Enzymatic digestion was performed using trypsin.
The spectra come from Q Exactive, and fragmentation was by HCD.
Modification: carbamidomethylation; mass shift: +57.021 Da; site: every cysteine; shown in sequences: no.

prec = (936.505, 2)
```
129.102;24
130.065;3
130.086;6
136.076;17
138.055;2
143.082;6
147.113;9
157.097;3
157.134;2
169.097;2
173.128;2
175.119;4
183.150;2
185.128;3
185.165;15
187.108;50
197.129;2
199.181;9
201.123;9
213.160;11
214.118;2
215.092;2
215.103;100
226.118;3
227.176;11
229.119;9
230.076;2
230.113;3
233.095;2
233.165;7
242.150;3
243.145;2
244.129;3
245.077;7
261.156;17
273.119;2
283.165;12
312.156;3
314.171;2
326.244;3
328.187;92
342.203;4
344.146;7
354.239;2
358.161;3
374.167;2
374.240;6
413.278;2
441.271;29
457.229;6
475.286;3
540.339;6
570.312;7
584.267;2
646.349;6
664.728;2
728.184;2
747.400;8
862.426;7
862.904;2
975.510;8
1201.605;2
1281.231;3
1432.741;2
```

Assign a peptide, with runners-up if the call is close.
  DVLLVEDIIDTGNTLNK (0.99)

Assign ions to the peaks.
147.113 y1; 261.156 y2; 374.240 y3; 475.286 y4; 646.349 y6; 747.400 y7; 862.426 y8; 975.510 y9; 215.103 b2; 328.187 b3; 441.271 b4; 540.339 b5; 129.102 y1-H2O; 130.086 y1-NH3; 243.145 y2-H2O; 244.129 y2-NH3; 187.108 a2; 413.278 a4; 185.165 VL-CO internal; 199.181 LL-CO internal; 201.123 VE-CO internal; 213.160 VL internal; 227.176 LL internal; 229.119 VE internal; 245.077 ED internal; 273.119 TGN internal; 326.244 VLL internal; 342.203 LVE internal; 344.146 VED internal; 358.161 EDI internal; 374.167 TGNT internal; 457.229 LVED internal

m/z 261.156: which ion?
Ion y2 is the peak at m/z 261.156: the last 2 residues (NK), charge 1+.

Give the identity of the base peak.
mz=215.103; ion=b2; description=the first 2 residues (DV), charge 1+

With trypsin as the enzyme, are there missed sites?
No missed cleavages.